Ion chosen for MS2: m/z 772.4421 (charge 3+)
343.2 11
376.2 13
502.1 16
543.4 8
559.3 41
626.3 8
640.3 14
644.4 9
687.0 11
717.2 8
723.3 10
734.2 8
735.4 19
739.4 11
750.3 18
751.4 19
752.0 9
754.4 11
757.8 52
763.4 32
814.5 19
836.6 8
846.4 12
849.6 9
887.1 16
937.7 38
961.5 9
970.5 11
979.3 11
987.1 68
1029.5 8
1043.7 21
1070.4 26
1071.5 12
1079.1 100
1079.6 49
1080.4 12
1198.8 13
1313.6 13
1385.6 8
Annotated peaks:
- 376.2: y1
- 846.4: y5
- 961.5: y6
- 559.3: y7++
- 751.4: y11++
- 836.6: y13++
- 887.1: y14++
- 937.7: y15++
- 987.1: y16++
- 343.2: b1
- 543.4: b3
- 644.4: b4
- 814.5: b6
- 1198.8: b10
- 735.4: b12++
- 849.6: b14++
- 970.5: b16++
- 626.3: b4-H2O
- 739.4: b5-H2O
Best candidate: (+229.16)-IVTTLGPATDRDNNLEK(+229.16)
Chance of being right: 0.99
PTMs: a TMT 6/10/11-plex tag on the N-terminus and a TMT 6/10/11-plex tag on K17
Formula: C94[13C]8H173N25[15N]2O33
Theoretical neutral mass: 2314.2898 Da
Error: +6.3 ppm
Bonds covered: 10 of 16
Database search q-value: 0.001
From protein: Pyruvate kinase II (pykA, P21599)
Taxon: Escherichia coli
Precursor neutral mass: 2314.304 Da
Order not fixed by the main ion series: L5-G6, P7-D10, L15-E16

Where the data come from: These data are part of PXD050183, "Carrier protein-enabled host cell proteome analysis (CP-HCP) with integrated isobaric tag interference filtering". Sample species: Escherichia coli. Recorded for this sample: strain: DH5-alpha; material: cell lysate digest; medium: LB broth. The proteins underwent trypsin digestion. MS/MS on Orbitrap Fusion, fragmentation by CID. Fragment masses are of low resolution, good to about 0.5 m/z.